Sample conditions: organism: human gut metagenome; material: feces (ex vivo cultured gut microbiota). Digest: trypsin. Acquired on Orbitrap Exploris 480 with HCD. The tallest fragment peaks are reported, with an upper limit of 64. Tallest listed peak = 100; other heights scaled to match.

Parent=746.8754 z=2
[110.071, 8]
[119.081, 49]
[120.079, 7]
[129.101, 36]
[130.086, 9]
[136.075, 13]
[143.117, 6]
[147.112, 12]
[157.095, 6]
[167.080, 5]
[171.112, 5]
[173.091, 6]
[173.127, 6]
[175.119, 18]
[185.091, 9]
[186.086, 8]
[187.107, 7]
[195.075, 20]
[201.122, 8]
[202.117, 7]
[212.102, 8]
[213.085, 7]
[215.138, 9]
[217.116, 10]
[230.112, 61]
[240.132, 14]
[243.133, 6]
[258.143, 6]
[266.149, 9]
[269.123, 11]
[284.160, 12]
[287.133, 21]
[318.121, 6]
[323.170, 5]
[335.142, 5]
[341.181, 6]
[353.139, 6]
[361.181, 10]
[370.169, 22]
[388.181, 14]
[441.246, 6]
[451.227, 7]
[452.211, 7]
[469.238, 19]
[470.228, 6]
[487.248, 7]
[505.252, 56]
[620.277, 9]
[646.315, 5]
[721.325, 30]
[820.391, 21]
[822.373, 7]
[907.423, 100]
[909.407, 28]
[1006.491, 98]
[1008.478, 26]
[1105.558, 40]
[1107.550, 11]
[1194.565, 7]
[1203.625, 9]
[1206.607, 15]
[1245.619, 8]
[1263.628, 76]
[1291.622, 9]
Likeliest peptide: TQGTVVSVTDGIC(+57.02)R
Estimated confidence: almost certain
Chemical formula: C60H105N19O23S; Monoisotopic mass: 1491.7351 Da; Matched intensity: 65%; Cleavages seen: 10 of 13; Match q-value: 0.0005; Precursor neutral mass: 1491.736 Da; Order not fixed by the main ion series: T1-Q2, G11-C13
Annotation: 143.117 (int(GI-CO)), 171.112 (int(GI)), 173.127 (int(TV-CO)), 175.119 (y1), 186.086 (int(QG)), 187.107 (int(VS)), 201.122 (int(TV)), 202.117 (a2), 212.102 (b2-H2O), 213.085 (b2-NH3), 230.112 (b2), 240.132 (int(GTV-H2O)), 258.143 (int(GTV)), 269.123 (b3-H2O), 287.133 (b3), 318.121 (y2-NH3), 370.169 (b4-H2O), 388.181 (b4), 469.238 (b5-H2O), 487.248 (b5), 505.252 (y4), 620.277 (y5), 721.325 (y6), 820.391 (y7), 907.423 (y8), 1006.491 (y9), 1105.558 (y10), 1206.607 (y11), 1245.619 (y12-H2O), 1263.628 (y12)